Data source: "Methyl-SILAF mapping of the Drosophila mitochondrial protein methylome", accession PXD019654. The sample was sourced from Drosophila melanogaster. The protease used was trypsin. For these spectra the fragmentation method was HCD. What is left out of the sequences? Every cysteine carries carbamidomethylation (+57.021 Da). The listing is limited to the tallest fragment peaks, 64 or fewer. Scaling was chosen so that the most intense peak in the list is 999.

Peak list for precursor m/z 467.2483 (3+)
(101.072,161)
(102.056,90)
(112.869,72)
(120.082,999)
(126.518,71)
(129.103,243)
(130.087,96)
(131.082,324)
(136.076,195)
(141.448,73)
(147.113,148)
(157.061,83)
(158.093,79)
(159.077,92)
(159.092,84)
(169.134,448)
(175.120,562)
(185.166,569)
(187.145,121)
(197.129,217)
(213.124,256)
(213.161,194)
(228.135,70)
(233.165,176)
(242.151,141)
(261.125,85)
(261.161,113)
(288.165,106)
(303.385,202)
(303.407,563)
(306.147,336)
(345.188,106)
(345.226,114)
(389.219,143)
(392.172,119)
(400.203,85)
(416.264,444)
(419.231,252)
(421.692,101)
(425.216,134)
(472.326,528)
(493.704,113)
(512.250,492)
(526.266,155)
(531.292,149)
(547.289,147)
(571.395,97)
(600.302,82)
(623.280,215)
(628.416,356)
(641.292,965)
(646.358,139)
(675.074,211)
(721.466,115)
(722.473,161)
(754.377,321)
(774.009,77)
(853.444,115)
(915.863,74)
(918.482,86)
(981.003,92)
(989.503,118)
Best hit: SAFIQVLESSYR
Assignment confidence: confident
Modifications: none
Share of listed intensity explained: 53%
Bonds covered: 9 of 11
Precursor neutral mass: 1398.723 Da
Residues whose order the peaks leave open: S1-A2, S10-Y11
Ions assigned: 101.072 (Q immonium) | 102.056 (E immonium) | 120.082 (F immonium) | 131.082 (a2) | 136.076 (Y immonium) | 158.093 (y1-NH3) | 159.077 (b2) | 175.120 (y1) | 185.166 (internal-VL-CO) | 213.161 (internal-VL) | 228.135 (internal-QV) | 233.165 (internal-FI-CO) | 242.151 (internal-IQ) | 261.161 (internal-FI) | 306.147 (b3) | 389.219 (internal-FIQ) | 419.231 (b4) | 425.216 (y3) | 512.250 (y4) | 547.289 (b5) | 623.280 (y5-H2O) | 641.292 (y5) | 646.358 (b6) | 754.377 (y6) | 853.444 (y7)